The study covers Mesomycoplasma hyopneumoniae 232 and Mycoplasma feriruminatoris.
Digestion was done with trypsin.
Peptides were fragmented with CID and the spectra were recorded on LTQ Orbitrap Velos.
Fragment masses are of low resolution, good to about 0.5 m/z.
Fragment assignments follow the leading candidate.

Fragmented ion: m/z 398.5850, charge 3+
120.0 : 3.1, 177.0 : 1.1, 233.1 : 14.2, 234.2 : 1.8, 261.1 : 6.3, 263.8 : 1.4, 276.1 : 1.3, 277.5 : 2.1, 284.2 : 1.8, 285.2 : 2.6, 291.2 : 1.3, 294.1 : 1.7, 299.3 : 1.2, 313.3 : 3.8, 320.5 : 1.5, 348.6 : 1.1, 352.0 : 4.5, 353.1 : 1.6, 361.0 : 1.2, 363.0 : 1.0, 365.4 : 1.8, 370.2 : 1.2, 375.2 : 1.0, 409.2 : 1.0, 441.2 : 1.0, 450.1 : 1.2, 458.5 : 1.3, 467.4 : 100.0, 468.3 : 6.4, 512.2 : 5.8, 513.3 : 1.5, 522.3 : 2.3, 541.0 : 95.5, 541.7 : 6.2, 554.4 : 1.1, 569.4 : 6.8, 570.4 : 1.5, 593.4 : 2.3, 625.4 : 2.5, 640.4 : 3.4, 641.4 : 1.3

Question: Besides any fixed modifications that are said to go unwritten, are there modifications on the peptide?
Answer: No, nothing to report.

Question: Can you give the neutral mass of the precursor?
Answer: Neutral mass = 3 × (m/z − 1.00728) = 1192.733 Da.

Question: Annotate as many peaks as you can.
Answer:
* 569.4 = y5
* 285.2 = y5^2
* 640.4 = y6
* 467.4 = y9^2
* 541.0 = y10^2
* 261.1 = b2
* 277.5 = b5^2
* 625.4 = b6
* 313.3 = b6^2
* 233.1 = a2
* 120.0 = imm(F)
* 570.4 = y5 isotope
* 641.4 = y6 isotope

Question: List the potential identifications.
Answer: IFGVHAPLVIK
How sure: very strong, 99%

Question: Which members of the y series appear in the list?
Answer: y5, y6, y9 and y10.

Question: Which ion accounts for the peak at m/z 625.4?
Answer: Peak at m/z 625.4, assigned b6: the first 6 residues (IFGVHA), charge 1+.

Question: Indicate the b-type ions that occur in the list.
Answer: b2, b5 and b6.